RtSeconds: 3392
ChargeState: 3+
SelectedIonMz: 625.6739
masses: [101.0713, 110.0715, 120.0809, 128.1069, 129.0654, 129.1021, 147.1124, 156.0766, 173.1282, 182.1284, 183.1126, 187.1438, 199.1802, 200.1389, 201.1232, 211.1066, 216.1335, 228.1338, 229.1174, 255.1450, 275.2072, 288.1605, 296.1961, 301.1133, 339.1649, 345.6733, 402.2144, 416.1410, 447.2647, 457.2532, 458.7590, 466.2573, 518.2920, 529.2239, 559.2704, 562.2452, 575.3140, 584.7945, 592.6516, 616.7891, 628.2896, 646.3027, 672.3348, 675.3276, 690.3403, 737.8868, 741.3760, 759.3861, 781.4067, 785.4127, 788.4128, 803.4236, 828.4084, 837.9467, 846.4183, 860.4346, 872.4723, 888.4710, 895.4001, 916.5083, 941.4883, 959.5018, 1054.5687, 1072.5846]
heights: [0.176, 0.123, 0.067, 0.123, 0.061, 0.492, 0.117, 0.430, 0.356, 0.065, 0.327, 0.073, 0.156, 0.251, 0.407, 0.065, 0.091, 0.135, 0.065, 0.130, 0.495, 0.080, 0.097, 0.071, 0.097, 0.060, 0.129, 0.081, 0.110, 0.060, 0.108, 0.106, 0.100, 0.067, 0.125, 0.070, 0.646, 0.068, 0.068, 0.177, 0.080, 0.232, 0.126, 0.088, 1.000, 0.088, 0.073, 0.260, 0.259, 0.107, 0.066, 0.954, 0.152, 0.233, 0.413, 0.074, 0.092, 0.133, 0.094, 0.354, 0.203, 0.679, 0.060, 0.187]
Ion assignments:
147.11  y1
275.21  y2
518.29  y5
575.31  y6
288.16  y6++
690.34  y7
345.67  y7++
803.42  y8
402.21  y8++
916.51  y9
458.76  y9++
737.89  y14++
781.41  y15++
837.95  y16++
888.47  y17++
592.65  y17+++
201.12  b2
759.39  b7
846.42  b8
959.50  b9
1072.58  b10
129.10  y1-H2O
672.33  y7-H2O
785.41  y8-H2O
183.11  b2-H2O
296.20  b3-H2O
741.38  b7-H2O
828.41  b8-H2O
941.49  b9-H2O
1054.57  b10-H2O
173.13  a2
101.07  int. GA-CO
129.07  int. GA
216.13  int. SK
229.12  int. LD
301.11  int. DGAG
Putative peptide: VTISKDDSIILDGAGDKK [firm]
Theoretical neutral mass: 1873.9997 Da; Explained intensity: 74%; Bond coverage: 13 of 17; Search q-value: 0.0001; Residues the ladder does not order: K5-D7, A14-D16

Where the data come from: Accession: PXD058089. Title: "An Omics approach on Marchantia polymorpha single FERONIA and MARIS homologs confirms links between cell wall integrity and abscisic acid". Species of origin: Marchantia polymorpha. Experimental condition: run type: fraction series; material: thallus with rhizoids; pooled conditions: Tak-1, Tak-2, Mpfer-1, Mpmri-1; extract: strong cation exchange fractionation; fraction: SCX fraction 7. Cleavage enzyme: trypsin. The mass spectrometer used was Q Exactive Plus, with HCD as the fragmentation method.